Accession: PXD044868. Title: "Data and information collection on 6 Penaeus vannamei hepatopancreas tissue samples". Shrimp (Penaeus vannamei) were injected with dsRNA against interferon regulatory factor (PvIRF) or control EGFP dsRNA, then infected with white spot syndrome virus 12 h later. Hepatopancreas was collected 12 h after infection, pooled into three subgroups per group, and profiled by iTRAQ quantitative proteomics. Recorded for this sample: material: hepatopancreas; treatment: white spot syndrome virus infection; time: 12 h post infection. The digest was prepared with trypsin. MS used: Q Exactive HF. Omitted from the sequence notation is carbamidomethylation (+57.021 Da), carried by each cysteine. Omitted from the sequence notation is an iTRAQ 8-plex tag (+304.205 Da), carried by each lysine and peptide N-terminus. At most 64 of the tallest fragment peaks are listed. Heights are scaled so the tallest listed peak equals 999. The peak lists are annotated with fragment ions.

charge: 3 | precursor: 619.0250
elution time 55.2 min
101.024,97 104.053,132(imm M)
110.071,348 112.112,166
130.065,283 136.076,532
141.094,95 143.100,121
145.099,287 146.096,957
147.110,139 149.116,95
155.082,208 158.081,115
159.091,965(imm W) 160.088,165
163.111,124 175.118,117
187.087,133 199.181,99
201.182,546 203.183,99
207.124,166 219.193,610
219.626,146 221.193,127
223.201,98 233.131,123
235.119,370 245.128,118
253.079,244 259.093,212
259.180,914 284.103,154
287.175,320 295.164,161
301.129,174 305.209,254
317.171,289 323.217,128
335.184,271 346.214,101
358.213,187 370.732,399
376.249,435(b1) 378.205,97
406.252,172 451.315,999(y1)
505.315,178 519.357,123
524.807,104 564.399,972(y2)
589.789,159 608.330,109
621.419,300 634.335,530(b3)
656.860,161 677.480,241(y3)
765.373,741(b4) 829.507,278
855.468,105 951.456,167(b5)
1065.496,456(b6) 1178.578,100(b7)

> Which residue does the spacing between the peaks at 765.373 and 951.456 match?
Between the peaks lies a gap of 186.083, matching tryptophan (W), for which the residue mass is 186.079.

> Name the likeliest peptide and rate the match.
1. AEEMWNLIIK (high)

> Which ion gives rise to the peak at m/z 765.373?
Identity of m/z 765.373: b4 - the first 4 residues (AEEM), charge 1+.

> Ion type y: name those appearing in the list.
y1, y2 and y3.

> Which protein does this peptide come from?
Putative troponin T, skeletal muscle isoform X3 (C7M84_015491, A0A423SQN7), residues 169 to 178.

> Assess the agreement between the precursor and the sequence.
The theoretical value, m/z 619.0251, yields a relative error of -0.2 ppm.